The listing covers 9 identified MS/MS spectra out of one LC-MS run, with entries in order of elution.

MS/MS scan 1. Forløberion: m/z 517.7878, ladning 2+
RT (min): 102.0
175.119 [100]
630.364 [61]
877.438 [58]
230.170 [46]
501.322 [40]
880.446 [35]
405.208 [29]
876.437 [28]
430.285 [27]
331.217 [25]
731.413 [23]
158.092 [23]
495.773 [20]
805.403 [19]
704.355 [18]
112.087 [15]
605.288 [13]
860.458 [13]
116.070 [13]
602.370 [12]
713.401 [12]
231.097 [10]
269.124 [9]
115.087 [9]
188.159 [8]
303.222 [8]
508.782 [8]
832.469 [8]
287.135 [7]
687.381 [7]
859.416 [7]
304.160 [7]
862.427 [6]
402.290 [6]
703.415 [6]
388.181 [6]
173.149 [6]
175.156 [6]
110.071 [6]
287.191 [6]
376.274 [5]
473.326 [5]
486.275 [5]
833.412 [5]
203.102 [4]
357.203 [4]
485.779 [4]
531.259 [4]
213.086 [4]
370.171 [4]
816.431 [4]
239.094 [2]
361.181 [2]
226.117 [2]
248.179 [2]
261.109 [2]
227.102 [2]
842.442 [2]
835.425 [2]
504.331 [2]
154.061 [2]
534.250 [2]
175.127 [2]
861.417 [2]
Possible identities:
1. [+229.1629]-TVAETER (prob. 99%)
Share of listed intensity explained: 63%
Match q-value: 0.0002
From protein: AAA+ ATPase domain-containing protein (CHLRE_02g107050v5, A0A2K3E2P7)
Residues: 2747-2753
Peak annotations: [(175.119, "y1"), (304.160, "y2"), (405.208, "y3"), (534.250, "y4"), (605.288, "y5"), (704.355, "y6"), (331.217, "b1"), (430.285, "b2"), (501.322, "b3"), (630.364, "b4"), (731.413, "b5"), (860.458, "b6"), (158.092, "y1-NH3"), (287.135, "y2-NH3"), (388.181, "y3-NH3"), (713.401, "b5-H2O"), (842.442, "b6-H2O"), (303.222, "a1"), (402.290, "a2"), (473.326, "a3"), (602.370, "a4"), (703.415, "a5"), (508.782, "p-H2O++"), (203.102, "ET-CO internal"), (213.086, "ET-H2O internal"), (231.097, "ET internal"), (112.087, "imm. R-NH3"), (230.170, "cleaved tag")]

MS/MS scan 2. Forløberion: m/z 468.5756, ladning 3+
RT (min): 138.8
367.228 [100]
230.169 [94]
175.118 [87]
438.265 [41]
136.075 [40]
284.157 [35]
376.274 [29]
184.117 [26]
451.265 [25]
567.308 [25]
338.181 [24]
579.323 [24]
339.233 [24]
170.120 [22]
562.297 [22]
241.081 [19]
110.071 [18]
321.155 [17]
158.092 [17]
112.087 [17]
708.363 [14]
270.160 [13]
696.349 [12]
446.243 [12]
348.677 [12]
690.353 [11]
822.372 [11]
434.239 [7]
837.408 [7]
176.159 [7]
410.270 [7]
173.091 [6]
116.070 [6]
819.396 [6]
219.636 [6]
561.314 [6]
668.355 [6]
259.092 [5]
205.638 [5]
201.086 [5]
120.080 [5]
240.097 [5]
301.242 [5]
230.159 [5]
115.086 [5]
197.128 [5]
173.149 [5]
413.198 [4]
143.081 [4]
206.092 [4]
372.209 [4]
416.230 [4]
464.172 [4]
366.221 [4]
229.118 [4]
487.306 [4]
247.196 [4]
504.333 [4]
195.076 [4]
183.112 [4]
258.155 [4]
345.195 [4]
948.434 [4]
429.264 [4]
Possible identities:
1. [+229.1629]-HAEEEQLYR (prob. 99%)
Share of listed intensity explained: 80%
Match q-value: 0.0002
From protein: SAM domain-containing protein (CHLRE_12g535800v5, A0A2K3D549)
Residues: 1948-1956
Peak annotations: [(175.118, "y1"), (338.181, "y2"), (451.265, "y3"), (579.323, "y4"), (708.363, "y5"), (837.408, "y6"), (367.228, "b1"), (184.117, "b1++"), (438.265, "b2"), (219.636, "b2++"), (567.308, "b3"), (284.157, "b3++"), (696.349, "b4"), (348.677, "b4++"), (413.198, "b5++"), (158.092, "y1-NH3"), (321.155, "y2-NH3"), (434.239, "y3-NH3"), (561.314, "y4-H2O"), (562.297, "y4-NH3"), (690.353, "y5-H2O"), (819.396, "y6-H2O"), (948.434, "y7-H2O"), (339.233, "a1"), (410.270, "a2"), (668.355, "a4"), (173.091, "AE-CO internal"), (201.086, "AE internal"), (241.081, "EE-H2O internal"), (259.092, "EE internal"), (110.071, "imm. H"), (112.087, "imm. R-NH3"), (136.075, "imm. Y"), (230.169, "cleaved tag")]

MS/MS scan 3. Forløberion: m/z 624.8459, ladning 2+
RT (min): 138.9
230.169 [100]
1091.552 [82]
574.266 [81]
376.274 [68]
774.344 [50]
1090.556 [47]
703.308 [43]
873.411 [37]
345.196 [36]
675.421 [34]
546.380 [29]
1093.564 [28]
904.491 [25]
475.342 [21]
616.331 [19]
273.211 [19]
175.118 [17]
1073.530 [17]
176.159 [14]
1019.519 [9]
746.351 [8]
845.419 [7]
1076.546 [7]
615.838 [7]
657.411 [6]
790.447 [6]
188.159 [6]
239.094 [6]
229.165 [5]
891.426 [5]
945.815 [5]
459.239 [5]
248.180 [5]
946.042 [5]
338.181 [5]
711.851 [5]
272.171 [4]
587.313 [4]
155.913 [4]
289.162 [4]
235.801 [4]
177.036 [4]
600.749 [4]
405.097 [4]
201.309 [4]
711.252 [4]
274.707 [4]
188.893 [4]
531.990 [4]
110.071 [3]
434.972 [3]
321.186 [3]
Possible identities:
1. [+229.1629]-DNDEAVK[+229.1629] (prob. 99%)
Share of listed intensity explained: 62%
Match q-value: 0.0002
From protein: methylenetetrahydrofolate reductase (NADH) (CHLRE_10g433600v5, A0A2K3DA10)
Residues: 254-260
Peak annotations: [(376.274, "y1"), (475.342, "y2"), (546.380, "y3"), (675.421, "y4"), (790.447, "y5"), (904.491, "y6"), (345.196, "b1"), (459.239, "b2"), (574.266, "b3"), (703.308, "b4"), (774.344, "b5"), (873.411, "b6"), (657.411, "y4-H2O"), (746.351, "a5"), (845.419, "a6"), (615.838, "p-H2O++"), (616.331, "p-NH3++"), (230.169, "cleaved tag")]

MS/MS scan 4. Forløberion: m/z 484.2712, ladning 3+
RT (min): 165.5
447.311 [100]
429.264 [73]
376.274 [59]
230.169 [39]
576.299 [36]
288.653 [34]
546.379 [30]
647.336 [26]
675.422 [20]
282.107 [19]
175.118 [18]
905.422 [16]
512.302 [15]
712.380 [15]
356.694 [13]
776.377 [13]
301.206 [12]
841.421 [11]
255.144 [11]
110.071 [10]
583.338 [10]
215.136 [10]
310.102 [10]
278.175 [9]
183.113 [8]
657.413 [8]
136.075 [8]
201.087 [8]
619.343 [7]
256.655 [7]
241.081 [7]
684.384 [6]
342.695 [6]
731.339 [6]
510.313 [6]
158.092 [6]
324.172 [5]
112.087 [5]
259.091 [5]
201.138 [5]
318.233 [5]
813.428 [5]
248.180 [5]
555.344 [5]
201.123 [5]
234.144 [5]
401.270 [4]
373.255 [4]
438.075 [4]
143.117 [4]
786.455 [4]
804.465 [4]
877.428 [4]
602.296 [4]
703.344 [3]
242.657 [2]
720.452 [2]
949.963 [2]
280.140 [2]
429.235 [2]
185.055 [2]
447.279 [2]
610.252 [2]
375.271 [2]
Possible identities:
1. [+229.1629]-AQM[+15.9949]AEEVAK[+229.1629] (prob. 99%)
Share of listed intensity explained: 66%
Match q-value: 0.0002
From protein: Cilia- and flagella-associated protein 53 (CFAP53, A8IRJ7)
Residues: 395-403
Peak annotations: [(376.274, "y1"), (447.311, "y2"), (546.379, "y3"), (675.422, "y4"), (804.465, "y5"), (301.206, "b1"), (429.264, "b2"), (576.299, "b3"), (647.336, "b4"), (776.377, "b5"), (905.422, "b6"), (657.413, "y4-H2O"), (786.455, "y5-H2O"), (512.302, "b3-CH4SO"), (583.338, "b4-CH4SO"), (712.380, "b5-CH4SO"), (841.421, "b6-CH4SO"), (401.270, "a2"), (619.343, "a4"), (877.428, "a6"), (201.087, "AE internal"), (241.081, "EE-H2O internal"), (259.091, "EE internal"), (230.169, "cleaved tag")]
Further peaks fit a co-eluting peptide: [+229.1629]-EEGGEPLHVVR (3+, m/z 484.27): y1 175.118, y3 373.255, y4 510.313, b4 602.296, y6 720.452, b5 731.339

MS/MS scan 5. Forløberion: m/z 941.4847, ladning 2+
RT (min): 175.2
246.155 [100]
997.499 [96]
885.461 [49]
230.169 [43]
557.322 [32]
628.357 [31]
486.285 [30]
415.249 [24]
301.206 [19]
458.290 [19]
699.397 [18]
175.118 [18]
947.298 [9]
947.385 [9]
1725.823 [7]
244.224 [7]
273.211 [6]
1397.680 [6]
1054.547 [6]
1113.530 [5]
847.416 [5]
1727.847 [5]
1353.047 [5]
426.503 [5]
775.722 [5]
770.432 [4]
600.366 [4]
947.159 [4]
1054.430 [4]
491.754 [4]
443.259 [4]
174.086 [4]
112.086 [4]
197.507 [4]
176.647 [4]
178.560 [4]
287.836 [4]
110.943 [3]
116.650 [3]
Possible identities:
1. [+229.1629]-ANAAAAADPAAGPTAADAR (prob. 99%)
Share of listed intensity explained: 81%
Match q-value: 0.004
From protein: Importin N-terminal domain-containing protein (CHLRE_13g562450v5, A0A2K3CZ13)
Residues: 432-450
Peak annotations: [(175.118, "y1"), (246.155, "y2"), (997.499, "y11"), (301.206, "b1"), (415.249, "b2"), (486.285, "b3"), (557.322, "b4"), (628.357, "b5"), (699.397, "b6"), (770.432, "b7"), (885.461, "b8"), (273.211, "a1"), (458.290, "a3"), (600.366, "a5"), (112.086, "imm. R-NH3"), (230.169, "cleaved tag")]

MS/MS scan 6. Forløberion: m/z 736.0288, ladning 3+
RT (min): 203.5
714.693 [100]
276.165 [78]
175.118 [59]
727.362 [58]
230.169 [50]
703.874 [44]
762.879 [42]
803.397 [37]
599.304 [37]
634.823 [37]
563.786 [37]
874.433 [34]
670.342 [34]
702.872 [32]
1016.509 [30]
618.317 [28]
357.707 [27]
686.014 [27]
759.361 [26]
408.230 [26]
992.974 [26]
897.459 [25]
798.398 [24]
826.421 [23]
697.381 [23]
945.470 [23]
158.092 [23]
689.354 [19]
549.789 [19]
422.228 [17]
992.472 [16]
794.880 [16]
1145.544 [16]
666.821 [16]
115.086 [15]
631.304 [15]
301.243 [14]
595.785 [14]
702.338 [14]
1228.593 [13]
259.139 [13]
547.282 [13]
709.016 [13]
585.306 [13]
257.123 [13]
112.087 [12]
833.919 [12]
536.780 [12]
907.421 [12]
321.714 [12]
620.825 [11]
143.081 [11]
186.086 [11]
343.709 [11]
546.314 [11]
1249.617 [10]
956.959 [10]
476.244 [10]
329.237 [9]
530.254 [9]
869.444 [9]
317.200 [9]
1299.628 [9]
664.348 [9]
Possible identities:
1. [+229.1629]-VGGRDEAM[+15.9949]EAAANAAAAETR (prob. 99%)
Share of listed intensity explained: 59%
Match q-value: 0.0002
From protein: Uncharacterized protein (CHLRE_03g143827v5, A0A2K3DV21)
Residues: 1216-1235
Peak annotations: [(175.118, "y1"), (276.165, "y2"), (476.244, "y4"), (547.282, "y5"), (618.317, "y6"), (689.354, "y7"), (803.397, "y8"), (874.433, "y9"), (945.470, "y10"), (1016.509, "y11"), (1145.544, "y12"), (329.237, "b1"), (357.707, "b5++"), (422.228, "b6++"), (595.785, "b9++"), (631.304, "b10++"), (666.821, "b11++"), (702.338, "b12++"), (759.361, "b13++"), (794.880, "b14++"), (158.092, "y1-NH3"), (259.139, "y2-NH3"), (530.254, "y5-NH3"), (1228.593, "y13-CH4SO"), (1299.628, "y14-CH4SO"), (697.381, "b5-NH3"), (826.421, "b6-NH3"), (897.459, "b7-NH3"), (956.959, "b18-H2O++"), (301.243, "a1"), (714.693, "p-CH4SO+++"), (115.086, "AA-CO internal"), (143.081, "AA internal"), (186.086, "AN internal"), (257.123, "AAN internal"), (112.087, "imm. R-NH3"), (230.169, "cleaved tag")]

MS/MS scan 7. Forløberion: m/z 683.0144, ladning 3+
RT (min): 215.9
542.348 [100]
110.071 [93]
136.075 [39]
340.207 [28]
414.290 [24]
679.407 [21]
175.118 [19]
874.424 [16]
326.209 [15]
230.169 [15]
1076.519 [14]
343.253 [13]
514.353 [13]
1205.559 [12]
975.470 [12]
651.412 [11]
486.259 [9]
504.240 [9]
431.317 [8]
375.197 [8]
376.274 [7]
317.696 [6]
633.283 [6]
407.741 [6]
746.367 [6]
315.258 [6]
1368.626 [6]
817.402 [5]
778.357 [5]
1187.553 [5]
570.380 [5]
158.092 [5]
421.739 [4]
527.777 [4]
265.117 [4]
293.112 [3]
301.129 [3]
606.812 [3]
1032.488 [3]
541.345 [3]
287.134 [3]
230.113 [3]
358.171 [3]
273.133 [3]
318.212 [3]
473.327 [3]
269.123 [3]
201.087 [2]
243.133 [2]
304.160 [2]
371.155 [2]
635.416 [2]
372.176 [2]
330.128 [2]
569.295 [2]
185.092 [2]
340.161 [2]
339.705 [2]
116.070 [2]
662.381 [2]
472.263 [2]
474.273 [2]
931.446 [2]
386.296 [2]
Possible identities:
1. [+229.1629]-IAQHYETTGALEEAER (prob. 99%)
Share of listed intensity explained: 86%
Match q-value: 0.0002
From protein: Intraflagellar transport protein 172 (IFT172, Q5DM57)
Residues: 922-937
Peak annotations: [(175.118, "y1"), (304.160, "y2"), (375.197, "y3"), (504.240, "y4"), (633.283, "y5"), (746.367, "y6"), (817.402, "y7"), (874.424, "y8"), (975.470, "y9"), (1076.519, "y10"), (1205.559, "y11"), (1368.626, "y12"), (343.253, "b1"), (414.290, "b2"), (542.348, "b3"), (679.407, "b4"), (340.207, "b4++"), (421.739, "b5++"), (486.259, "b6++"), (158.092, "y1-NH3"), (287.134, "y2-NH3"), (358.171, "y3-NH3"), (1187.553, "y11-H2O"), (662.381, "b4-NH3"), (527.777, "b7-H2O++"), (606.812, "b9-H2O++"), (315.258, "a1"), (386.296, "a2"), (514.353, "a3"), (651.412, "a4"), (201.087, "EA internal"), (230.113, "TGA internal"), (243.133, "LE internal"), (265.117, "YE-CO internal"), (273.133, "HY-CO internal"), (293.112, "YE internal"), (301.129, "HY internal"), (330.128, "EEA internal"), (372.176, "LEE internal"), (110.071, "imm. H"), (136.075, "imm. Y"), (230.169, "cleaved tag")]

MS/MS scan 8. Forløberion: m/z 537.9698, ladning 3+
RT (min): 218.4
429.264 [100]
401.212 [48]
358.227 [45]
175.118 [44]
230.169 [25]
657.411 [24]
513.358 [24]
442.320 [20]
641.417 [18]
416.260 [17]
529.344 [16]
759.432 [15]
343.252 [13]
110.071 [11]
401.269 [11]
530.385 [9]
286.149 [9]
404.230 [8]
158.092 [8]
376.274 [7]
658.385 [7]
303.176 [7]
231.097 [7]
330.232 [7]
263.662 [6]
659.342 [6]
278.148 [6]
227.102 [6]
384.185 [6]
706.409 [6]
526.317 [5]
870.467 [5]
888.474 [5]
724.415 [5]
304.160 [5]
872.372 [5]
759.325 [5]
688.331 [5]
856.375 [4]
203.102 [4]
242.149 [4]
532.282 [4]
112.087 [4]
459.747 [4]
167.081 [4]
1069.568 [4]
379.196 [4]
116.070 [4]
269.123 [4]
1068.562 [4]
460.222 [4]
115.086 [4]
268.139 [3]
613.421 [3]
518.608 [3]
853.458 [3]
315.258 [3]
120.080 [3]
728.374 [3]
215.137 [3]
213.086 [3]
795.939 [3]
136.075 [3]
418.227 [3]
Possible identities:
1. [+229.1629]-QAPPTETEILQR (prob. 99%)
Share of listed intensity explained: 55%
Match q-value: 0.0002
From protein: Cilia- and flagella-associated protein 45 (CFAP45, A8I9E8)
Residues: 115-126
Peak annotations: [(175.118, "y1"), (303.176, "y2"), (416.260, "y3"), (529.344, "y4"), (658.385, "y5"), (759.432, "y6"), (888.474, "y7"), (358.227, "b1"), (429.264, "b2"), (526.317, "b3"), (724.415, "b5"), (853.458, "b6"), (158.092, "y1-NH3"), (286.149, "y2-NH3"), (870.467, "y7-H2O"), (1068.562, "y9-H2O"), (706.409, "b5-H2O"), (330.232, "a1"), (401.269, "a2"), (203.102, "TE-CO internal"), (213.086, "TE-H2O internal"), (231.097, "TE internal"), (242.149, "LQ internal"), (112.087, "imm. R-NH3"), (230.169, "cleaved tag"), (1069.568, "y9-H2O isotope")]

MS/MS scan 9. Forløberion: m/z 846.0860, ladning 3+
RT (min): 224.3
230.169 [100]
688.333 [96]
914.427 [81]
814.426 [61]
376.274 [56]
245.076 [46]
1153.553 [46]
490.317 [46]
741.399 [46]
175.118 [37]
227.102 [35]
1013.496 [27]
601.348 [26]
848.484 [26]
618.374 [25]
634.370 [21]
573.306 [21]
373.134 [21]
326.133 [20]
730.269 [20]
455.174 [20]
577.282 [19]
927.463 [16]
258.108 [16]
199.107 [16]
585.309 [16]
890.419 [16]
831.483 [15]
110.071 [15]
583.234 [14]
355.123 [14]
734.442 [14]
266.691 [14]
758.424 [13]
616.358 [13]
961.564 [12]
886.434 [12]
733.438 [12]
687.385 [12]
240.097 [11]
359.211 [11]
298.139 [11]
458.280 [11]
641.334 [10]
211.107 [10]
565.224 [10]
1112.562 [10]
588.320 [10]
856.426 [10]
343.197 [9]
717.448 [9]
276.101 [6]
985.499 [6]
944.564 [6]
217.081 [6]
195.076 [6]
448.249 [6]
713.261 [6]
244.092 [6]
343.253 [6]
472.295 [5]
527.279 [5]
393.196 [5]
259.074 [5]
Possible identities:
1. [+229.1629]-EVDDPEVVDGVPEADGVHTATR (prob. 99%)
Share of listed intensity explained: 47%
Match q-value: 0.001
From protein: Uncharacterized protein (CHLRE_12g555950v5, A0A2K3D5V4)
Residues: 471-492
Peak annotations: [(175.118, "y1"), (448.249, "y4"), (585.309, "y5"), (741.399, "y7"), (856.426, "y8"), (927.463, "y9"), (1153.553, "y11"), (577.282, "y11++"), (359.211, "b1"), (458.280, "b2"), (573.306, "b3"), (688.333, "b4"), (914.427, "b6"), (1013.496, "b7"), (1112.562, "b8"), (886.434, "a6"), (985.499, "a7"), (244.092, "ADG internal"), (298.139, "PEA internal"), (373.134, "EADG internal"), (110.071, "imm. H"), (230.169, "cleaved tag")]

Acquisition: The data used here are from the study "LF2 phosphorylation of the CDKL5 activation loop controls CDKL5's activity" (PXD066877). Sample source (organism): Chlamydomonas reinhardtii. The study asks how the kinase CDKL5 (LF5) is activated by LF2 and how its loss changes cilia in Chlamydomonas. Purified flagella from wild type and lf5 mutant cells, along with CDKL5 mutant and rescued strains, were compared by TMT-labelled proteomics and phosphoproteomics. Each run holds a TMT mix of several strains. Recorded for this sample: method: TMT 6-plex, Q Exactive Plus. Protease for the digest: trypsin. Peptide fragmentation: HCD.